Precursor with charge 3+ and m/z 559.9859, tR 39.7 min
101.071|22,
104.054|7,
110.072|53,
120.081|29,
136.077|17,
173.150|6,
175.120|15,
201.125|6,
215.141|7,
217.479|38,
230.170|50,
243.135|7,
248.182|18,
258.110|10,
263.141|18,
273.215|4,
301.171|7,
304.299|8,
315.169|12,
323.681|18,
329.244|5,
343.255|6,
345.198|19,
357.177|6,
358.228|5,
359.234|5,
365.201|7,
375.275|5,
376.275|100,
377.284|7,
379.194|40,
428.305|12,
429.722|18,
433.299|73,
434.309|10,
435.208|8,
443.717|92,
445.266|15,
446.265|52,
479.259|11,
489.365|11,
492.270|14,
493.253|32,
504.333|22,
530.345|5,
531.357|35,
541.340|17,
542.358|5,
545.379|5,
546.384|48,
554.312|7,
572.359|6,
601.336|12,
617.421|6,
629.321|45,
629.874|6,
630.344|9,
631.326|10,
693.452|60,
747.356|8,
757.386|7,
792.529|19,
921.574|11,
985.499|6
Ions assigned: [(101.071, "imm Q"), (110.072, "imm H"), (120.081, "imm F"), (230.170, "tag ion"), (258.110, "int. QE"), (315.169, "b3++"), (345.198, "b1"), (357.177, "int. QEV"), (376.275, "y1"), (379.194, "b4++"), (433.299, "y2"), (435.208, "b5-NH3++"), (443.717, "b5++"), (492.270, "b2"), (493.253, "b6++"), (546.384, "y3"), (554.312, "prec-NH3+++"), (601.336, "a3"), (629.321, "b3"), (693.452, "y4"), (757.386, "b4"), (792.529, "y5"), (921.574, "y6"), (985.499, "b6")]
Proposed sequence: (+229.16)-DFHQEVFLGK(+229.16)
Confidence in the match: near certain
Elemental formula: C73[13C]8H122N16[15N]2O20
Calculated monoisotopic mass: 1676.9292 Da
Precursor error: +4.0 ppm
Matched intensity: 62%
Protein match: 45 kDa calcium-binding protein (Sdf4, Q91ZS3)
Position in protein: 75-84
Observed mass: 1676.936 Da

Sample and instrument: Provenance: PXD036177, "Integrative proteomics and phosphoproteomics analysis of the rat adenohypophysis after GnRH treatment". The sample under study is from Rattus norvegicus. Sample conditions: material: adenohypophysis; multiplexed conditions: negative control and GnRH (gonadorelin) treated. Digestion protease: trypsin. Mass spectrometer Q Exactive HF, fragmentation HCD.